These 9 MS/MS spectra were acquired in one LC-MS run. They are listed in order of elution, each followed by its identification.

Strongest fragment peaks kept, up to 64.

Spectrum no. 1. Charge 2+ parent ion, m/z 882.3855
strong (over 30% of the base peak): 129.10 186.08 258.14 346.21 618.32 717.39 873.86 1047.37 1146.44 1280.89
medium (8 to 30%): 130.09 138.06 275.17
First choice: KGEEDDEEDVGGSAAQK (fairly high)
Error: +4.0 ppm
Fragment annotation: 275.17 is y2; 346.21 is y3; 618.32 is y7; 717.39 is y8; 1047.37 is b9; 1146.44 is b10; 129.10 is y1-H2O; 130.09 is y1-NH3; 258.14 is y2-NH3; 873.86 is parent-NH3^2

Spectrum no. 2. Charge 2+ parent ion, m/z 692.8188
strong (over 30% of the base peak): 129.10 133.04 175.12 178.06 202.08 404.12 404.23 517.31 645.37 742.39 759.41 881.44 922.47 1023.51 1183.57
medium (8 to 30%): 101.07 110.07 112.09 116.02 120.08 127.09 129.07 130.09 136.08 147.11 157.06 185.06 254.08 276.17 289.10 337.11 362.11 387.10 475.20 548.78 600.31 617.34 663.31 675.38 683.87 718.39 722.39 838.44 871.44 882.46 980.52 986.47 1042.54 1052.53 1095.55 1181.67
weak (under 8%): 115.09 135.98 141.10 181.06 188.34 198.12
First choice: SNC[Carbamidomethyl]TYNQLQTR (high)
Error: +2.1 ppm
Fragment annotation: 175.12 is y1; 276.17 is y2; 404.23 is y3; 517.31 is y4; 645.37 is y5; 759.41 is y6; 922.47 is y7; 1023.51 is y8; 1183.57 is y9; 202.08 is b2; 362.11 is b3; 742.39 is y6-NH3; 185.06 is b2-NH3; 101.07 is immonium Q; 112.09 is immonium R-NH3; 133.04 is immonium C(cam); 136.08 is immonium Y

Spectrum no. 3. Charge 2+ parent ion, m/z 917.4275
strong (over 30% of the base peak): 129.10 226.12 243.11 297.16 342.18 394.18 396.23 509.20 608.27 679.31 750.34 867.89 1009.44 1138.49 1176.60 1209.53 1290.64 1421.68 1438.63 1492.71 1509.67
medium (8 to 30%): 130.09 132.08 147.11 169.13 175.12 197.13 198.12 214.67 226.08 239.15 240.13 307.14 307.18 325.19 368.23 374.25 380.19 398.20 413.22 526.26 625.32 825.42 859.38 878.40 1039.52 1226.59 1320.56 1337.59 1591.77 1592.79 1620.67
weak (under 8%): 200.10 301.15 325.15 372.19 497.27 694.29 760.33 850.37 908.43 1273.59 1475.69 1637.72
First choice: VPQATQAEMQAAVDSC[Carbamidomethyl]K (high)
Error: +0.4 ppm
Fragment annotation: 147.11 is y1; 307.14 is y2; 394.18 is y3; 509.20 is y4; 608.27 is y5; 679.31 is y6; 750.34 is y7; 878.40 is y8; 1009.44 is y9; 1138.49 is y10; 1209.53 is y11; 1337.59 is y12; 1438.63 is y13; 1509.67 is y14; 1637.72 is y15; 867.89 is y16^2; 197.13 is b2; 325.19 is b3; 396.23 is b4; 497.27 is b5; 625.32 is b6; 825.42 is b8; 1226.59 is b12; 129.10 is y1-H2O; 130.09 is y1-NH3; 1320.56 is y12-NH3; 859.38 is y16-NH3^2; 307.18 is b3-H2O; 169.13 is a2; 368.23 is a4; 908.43 is parent-H2O^2; 198.12 is PQ-CO internal; 200.10 is QA internal; 226.12 is PQ internal; 297.16 is PQA internal; 301.15 is QAT internal; 372.19 is ATQA internal; 398.20 is PQAT internal; 526.26 is PQATQ internal

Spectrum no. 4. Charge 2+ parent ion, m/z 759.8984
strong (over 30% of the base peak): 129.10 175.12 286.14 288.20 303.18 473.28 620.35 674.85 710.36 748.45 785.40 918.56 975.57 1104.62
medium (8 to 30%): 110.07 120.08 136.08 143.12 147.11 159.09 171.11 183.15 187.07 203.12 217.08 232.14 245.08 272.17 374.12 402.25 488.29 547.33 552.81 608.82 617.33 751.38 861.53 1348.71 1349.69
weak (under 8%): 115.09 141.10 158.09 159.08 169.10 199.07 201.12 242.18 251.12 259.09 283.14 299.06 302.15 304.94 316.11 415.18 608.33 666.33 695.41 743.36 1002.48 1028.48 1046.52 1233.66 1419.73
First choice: VADEEGGLKFAVAGR (high)
Error: -1.0 ppm
Fragment annotation: 175.12 is y1; 232.14 is y2; 303.18 is y3; 402.25 is y4; 473.28 is y5; 620.35 is y6; 748.45 is y7; 861.53 is y8; 918.56 is y9; 975.57 is y10; 488.29 is y10^2; 1104.62 is y11; 552.81 is y11^2; 1233.66 is y12; 617.33 is y12^2; 674.85 is y13^2; 1419.73 is y14; 710.36 is y14^2; 171.11 is b2; 286.14 is b3; 415.18 is b4; 1046.52 is b10; 158.09 is y1-NH3; 608.33 is y12-H2O^2; 666.33 is y13-NH3^2; 143.12 is a2; 751.38 is parent-NH3^2; 159.08 is AD-CO internal; 187.07 is AD internal; 217.08 is DE-CO internal; 242.18 is LK internal; 245.08 is DE internal; 259.09 is EE internal; 316.11 is ADE internal; 374.12 is DEE internal; 120.08 is immonium F

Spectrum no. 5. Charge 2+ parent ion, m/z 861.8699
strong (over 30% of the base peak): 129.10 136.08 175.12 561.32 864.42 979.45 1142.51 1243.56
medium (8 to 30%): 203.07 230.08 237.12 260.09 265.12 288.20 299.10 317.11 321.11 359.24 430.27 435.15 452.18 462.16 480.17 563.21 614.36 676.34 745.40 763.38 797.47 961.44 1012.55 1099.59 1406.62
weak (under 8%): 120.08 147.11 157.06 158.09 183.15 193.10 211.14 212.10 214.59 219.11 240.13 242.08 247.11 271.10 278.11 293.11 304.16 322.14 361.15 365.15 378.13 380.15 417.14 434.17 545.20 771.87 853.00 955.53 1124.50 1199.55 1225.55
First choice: SDGGYTYDTSDMAAIR (high)
Error: +2.9 ppm
Fragment annotation: 175.12 is y1; 288.20 is y2; 359.24 is y3; 430.27 is y4; 561.32 is y5; 676.34 is y6; 763.38 is y7; 864.42 is y8; 979.45 is y9; 1142.51 is y10; 1243.56 is y11; 1406.62 is y12; 203.07 is b2; 260.09 is b3; 317.11 is b4; 480.17 is b5; 158.09 is y1-NH3; 961.44 is y9-H2O; 1124.50 is y10-H2O; 1225.55 is y11-H2O; 242.08 is b3-H2O; 299.10 is b4-H2O; 462.16 is b5-H2O; 563.21 is b6-H2O; 452.18 is a5; 230.08 is DGG internal; 237.12 is YT-CO internal; 247.11 is YT-H2O internal; 265.12 is YT internal; 278.11 is GGY internal; 322.14 is GYT internal; 380.15 is TYD internal; 136.08 is immonium Y

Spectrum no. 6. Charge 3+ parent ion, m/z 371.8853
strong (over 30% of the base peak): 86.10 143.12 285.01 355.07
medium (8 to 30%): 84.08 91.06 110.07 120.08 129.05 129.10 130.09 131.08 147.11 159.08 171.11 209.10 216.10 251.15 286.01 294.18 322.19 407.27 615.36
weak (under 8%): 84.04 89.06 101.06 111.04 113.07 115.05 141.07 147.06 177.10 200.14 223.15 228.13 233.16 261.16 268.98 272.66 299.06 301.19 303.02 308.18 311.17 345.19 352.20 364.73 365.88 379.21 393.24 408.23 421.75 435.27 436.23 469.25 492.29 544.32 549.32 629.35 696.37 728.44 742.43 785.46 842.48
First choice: GLTGGIAHLFK (high)
Error: -0.1 ppm
Fragment annotation: 147.11 is y1; 294.18 is y2; 407.27 is y3; 544.32 is y4; 272.66 is y4^2; 615.36 is y5; 308.18 is y5^2; 728.44 is y6; 364.73 is y6^2; 785.46 is y7; 393.24 is y7^2; 842.48 is y8; 421.75 is y8^2; 171.11 is b2; 129.10 is y1-H2O; 130.09 is y1-NH3; 311.17 is b4-H2O; 345.19 is b8-H2O^2; 143.12 is a2; 365.88 is parent-H2O^3; 115.05 is GG internal; 131.08 is TG-CO internal; 141.07 is TG-H2O internal; 159.08 is TG internal; 209.10 is AH internal; 216.10 is TGG internal; 223.15 is HL-CO internal; 228.13 is GGI internal; 233.16 is LF-CO internal; 251.15 is HL internal; 261.16 is LF internal; 322.19 is IAH internal; 379.21 is GIAH internal; 435.27 is IAHL internal; 469.25 is AHLF internal; 84.08 is immonium K-NH3; 86.10 is immonium L/I; 110.07 is immonium H; 120.08 is immonium F

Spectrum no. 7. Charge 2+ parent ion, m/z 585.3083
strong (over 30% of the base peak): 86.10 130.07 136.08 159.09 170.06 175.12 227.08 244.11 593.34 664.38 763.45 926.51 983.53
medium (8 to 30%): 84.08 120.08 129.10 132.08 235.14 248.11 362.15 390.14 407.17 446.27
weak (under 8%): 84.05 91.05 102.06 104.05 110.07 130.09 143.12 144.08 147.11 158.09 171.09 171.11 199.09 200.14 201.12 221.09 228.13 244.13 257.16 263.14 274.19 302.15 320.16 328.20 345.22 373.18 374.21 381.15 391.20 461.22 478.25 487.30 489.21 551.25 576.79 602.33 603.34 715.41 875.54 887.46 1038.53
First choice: WGYVAFTAVR (high)
Error: -0.8 ppm
Fragment annotation: 175.12 is y1; 274.19 is y2; 345.22 is y3; 446.27 is y4; 593.34 is y5; 664.38 is y6; 763.45 is y7; 926.51 is y8; 983.53 is y9; 244.11 is b2; 407.17 is b3; 158.09 is y1-NH3; 257.16 is y2-NH3; 328.20 is y3-NH3; 576.79 is parent-NH3^2; 143.12 is VA-CO internal; 171.11 is VA internal; 221.09 is GY internal; 235.14 is YV-CO internal; 263.14 is YV internal; 320.16 is GYV internal; 391.20 is GYVA internal; 120.08 is immonium F; 136.08 is immonium Y; 159.09 is immonium W

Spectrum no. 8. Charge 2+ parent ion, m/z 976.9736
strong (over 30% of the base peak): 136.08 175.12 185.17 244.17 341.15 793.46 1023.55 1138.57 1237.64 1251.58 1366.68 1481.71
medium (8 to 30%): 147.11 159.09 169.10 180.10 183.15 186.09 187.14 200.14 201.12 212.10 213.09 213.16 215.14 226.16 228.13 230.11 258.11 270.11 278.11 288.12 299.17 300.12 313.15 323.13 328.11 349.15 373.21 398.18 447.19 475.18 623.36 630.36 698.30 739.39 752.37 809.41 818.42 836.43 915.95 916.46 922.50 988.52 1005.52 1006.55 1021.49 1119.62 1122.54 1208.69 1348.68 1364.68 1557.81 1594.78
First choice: EGTALDEVDTEGLSFLTR (high)
Error: -2.5 ppm
Fragment annotation: 175.12 is y1; 793.46 is y7; 922.50 is y8; 1023.55 is y9; 1138.57 is y10; 1237.64 is y11; 1366.68 is y12; 1481.71 is y13; 1594.78 is y14; 288.12 is b3; 1348.68 is y12-H2O; 270.11 is b3-H2O; 341.15 is b4-H2O; 698.30 is b7-H2O; 187.14 is LT-CO internal; 201.12 is LS internal; 212.10 is GTA-H2O internal; 215.14 is LT internal; 230.11 is GTA internal

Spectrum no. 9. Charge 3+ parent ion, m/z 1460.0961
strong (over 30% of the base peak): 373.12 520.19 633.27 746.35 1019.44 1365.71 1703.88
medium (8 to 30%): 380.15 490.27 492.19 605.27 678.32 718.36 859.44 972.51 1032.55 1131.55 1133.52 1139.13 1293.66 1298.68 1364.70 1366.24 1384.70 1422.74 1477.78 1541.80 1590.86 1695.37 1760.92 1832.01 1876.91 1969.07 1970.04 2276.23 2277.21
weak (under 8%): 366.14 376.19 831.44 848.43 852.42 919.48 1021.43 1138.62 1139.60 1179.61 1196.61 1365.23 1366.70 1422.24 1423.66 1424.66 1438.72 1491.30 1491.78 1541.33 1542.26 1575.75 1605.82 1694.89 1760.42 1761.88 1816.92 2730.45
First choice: LIPC[Carbamidomethyl]DFLIPVETHNPIQDGLHHQILLANFLAQTEALMR (high)
Error: -2.3 ppm
Fragment annotation: 490.27 is y4; 848.43 is y7; 919.48 is y8; 1032.55 is y9; 1179.61 is y10; 1293.66 is y11; 1364.70 is y12; 1477.78 is y13; 1590.86 is y14; 1832.01 is y16; 1969.07 is y17; 2276.23 is y20; 1138.62 is y20^2; 1365.23 is y24^2; 1422.24 is y25^2; 1541.33 is y27^2; 1605.82 is y28^2; 1703.88 is y30^2; 1760.42 is y31^2; 746.35 is b6; 859.44 is b7; 972.51 is b8; 1694.89 is y30-H2O^2; 1695.37 is y30-NH3^2; 1970.04 is b17-H2O; 1196.61 is b21-H2O^2; 718.36 is a6; 373.12 is PC[Carbamidomethyl]D internal; 376.19 is DFL internal; 520.19 is PC[Carbamidomethyl]DF internal; 633.27 is PC[Carbamidomethyl]DFL internal; 678.32 is PVETHN internal; 1139.13 is y20^2 M+1; 1365.71 is y12 M+1; 1422.74 is y25^2 M+1; 1760.92 is y31^2 M+1

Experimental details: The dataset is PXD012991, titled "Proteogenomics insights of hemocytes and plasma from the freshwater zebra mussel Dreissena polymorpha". Derived from Dreissena polymorpha. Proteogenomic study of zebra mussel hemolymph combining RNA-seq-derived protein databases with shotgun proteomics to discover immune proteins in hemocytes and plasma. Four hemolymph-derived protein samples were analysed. Protein digestion was performed with trypsin. What were the spectra measured on? Q Exactive.